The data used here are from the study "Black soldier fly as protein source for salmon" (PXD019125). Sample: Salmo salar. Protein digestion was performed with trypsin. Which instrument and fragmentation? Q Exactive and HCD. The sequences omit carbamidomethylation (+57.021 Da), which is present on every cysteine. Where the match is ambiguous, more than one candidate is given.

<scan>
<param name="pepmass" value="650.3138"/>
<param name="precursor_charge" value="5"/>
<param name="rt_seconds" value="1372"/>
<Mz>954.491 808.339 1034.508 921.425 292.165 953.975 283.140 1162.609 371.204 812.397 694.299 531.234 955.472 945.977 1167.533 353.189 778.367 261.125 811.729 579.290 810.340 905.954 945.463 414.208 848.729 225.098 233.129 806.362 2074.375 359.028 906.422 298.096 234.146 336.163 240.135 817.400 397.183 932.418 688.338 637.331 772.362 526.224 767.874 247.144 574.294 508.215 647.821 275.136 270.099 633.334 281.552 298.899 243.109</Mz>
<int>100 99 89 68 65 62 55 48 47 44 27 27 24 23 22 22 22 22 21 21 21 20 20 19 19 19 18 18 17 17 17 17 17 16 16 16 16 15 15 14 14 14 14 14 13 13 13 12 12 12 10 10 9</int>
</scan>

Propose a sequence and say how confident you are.
1. YKPANNQVECHPYLNQEKLINYCHSK	0.99

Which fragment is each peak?
234.146 is y2, 371.204 is y3, 531.234 is y4, 694.299 is y5, 808.339 is y6, 921.425 is y7, 1034.508 is y8, 1162.609 is y9, 953.975 is y15++, 778.367 is y18+++, 292.165 is b2, 574.294 is b5, 688.338 is b6, 353.189 is y3-H2O, 945.463 is y15-NH3++, 275.136 is b2-NH3, 336.163 is b6-NH3++, 906.422 is b15-NH3++, 225.098 is int. HS, 233.129 is int. PY-CO, 243.109 is int. NQ, 261.125 is int. PY, 283.140 is int. PAN, 298.096 is int. CH, 397.183 is int. PANN